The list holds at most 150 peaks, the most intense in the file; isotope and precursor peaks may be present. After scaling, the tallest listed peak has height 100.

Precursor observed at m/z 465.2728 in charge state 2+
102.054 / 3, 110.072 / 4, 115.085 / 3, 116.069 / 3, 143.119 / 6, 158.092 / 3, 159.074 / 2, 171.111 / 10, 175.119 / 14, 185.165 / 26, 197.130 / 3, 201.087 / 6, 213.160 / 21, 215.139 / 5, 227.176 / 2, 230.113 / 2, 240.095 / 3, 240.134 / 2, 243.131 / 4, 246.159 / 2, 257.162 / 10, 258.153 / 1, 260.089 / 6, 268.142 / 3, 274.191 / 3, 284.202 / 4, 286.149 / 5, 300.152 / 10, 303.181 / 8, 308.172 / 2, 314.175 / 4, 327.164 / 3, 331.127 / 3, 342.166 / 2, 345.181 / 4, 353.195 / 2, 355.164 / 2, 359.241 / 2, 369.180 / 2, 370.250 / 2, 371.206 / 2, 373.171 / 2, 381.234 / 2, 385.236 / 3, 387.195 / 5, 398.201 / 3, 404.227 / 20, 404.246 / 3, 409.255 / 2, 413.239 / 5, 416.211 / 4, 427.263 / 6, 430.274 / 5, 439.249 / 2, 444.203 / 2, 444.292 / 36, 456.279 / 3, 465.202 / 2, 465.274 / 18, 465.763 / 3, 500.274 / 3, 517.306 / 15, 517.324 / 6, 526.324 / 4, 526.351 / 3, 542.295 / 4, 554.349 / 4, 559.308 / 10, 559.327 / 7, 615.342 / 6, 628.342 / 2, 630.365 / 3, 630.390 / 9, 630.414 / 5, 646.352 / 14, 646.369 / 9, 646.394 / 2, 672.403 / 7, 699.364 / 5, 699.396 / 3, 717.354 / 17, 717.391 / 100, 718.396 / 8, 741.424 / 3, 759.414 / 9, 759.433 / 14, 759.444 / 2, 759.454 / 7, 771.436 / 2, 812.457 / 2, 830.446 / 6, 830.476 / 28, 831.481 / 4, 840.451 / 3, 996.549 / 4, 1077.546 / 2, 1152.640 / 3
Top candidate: VAELITGAR
Reliability: secure, 99%
Modified residues: none
Elemental formula: C40H72N12O13
Mass error: -3.4 ppm
Matched intensity: 29%
Bonds covered: 8 of 8
Measured neutral mass: 928.531 Da
Residues whose order the peaks leave open: none
Assignments: imm. E = 102.054, a2+ = 143.119, y1-NH3+ = 158.092, b2+ = 171.111, y1+ = 175.119, TGA internal = 230.113, y2+ = 246.159, y3-NH3+ = 286.149, b3+ = 300.152, y3+ = 303.181, y4-NH3+ = 387.195, y4+ = 404.227, b4+ = 413.239, parent++ = 465.274, y5-NH3+ = 500.274, y5+ = 517.306, b5+ = 526.324, y6+ = 630.390, y7-H2O+ = 741.424, y7+ = 759.433, y8-H2O+ = 812.457, y8+ = 830.476, y8+ 13C = 831.481

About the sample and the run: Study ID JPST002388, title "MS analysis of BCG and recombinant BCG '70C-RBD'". The sample: organism: Mycobacterium bovis BCG; medium: Sauton medium; extract: SDS-PAGE gel band, in-gel trypsin digest. Cleavage enzyme: trypsin. Source instrument: TripleTOF 5600.